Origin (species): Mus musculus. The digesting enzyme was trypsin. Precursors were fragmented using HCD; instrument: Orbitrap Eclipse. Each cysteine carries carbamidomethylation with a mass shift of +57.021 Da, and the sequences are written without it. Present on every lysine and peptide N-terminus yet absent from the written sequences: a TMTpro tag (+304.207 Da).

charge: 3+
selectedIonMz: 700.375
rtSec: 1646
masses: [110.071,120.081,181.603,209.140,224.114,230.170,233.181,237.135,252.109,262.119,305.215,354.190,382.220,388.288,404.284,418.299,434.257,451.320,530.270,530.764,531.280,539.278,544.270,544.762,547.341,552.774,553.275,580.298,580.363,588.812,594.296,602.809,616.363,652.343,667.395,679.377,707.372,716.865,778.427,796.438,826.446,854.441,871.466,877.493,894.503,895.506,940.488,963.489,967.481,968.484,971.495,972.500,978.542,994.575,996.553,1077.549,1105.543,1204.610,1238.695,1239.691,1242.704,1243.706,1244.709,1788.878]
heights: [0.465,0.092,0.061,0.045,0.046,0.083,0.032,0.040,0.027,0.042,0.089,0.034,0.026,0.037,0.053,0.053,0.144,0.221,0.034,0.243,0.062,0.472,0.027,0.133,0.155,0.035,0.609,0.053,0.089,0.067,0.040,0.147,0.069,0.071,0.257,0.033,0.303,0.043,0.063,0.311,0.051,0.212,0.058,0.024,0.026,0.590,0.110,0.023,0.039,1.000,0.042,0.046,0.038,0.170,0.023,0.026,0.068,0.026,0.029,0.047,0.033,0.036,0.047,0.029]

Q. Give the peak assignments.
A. y1 +K 451.320 | y2 +E 580.363 | y3 +S 667.395 | y4 +E 796.438 | y5 +V 895.506 | y6 +V 994.575 | b1 +E 434.257 | b2 +L 547.341 | b3 +C 707.372 | b4 +F 854.441 | b5 +N 968.484 | b6 +H 1105.543 | b6^2 553.275 | b7 +V 1204.610 | b7^2 602.809 | b8^2 +V 652.343 | b9^2 +E 716.865 | y4-H2O 778.427 | y5-H2O 877.493 | b6-H2O^2 544.270 | b6-NH3^2 544.762 | b7-NH3^2 594.296 | a3 679.377 | a4 826.446 | a5 940.488 | a6 1077.549 | internal HV-CO 209.140 | internal NH-CO 224.114 | internal HV 237.135 | internal NH 252.109 | internal FN 262.119 | immonium H 110.071 | immonium F 120.081 | cleaved tag 305.215

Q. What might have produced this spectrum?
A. ELCFNHVVESEK
How sure: firm

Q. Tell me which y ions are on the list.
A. y1, y2, y3, y4, y5 and y6.

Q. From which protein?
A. Tetratricopeptide repeat protein 39B (Ttc39b, Q8BYY4), residues 540 to 551.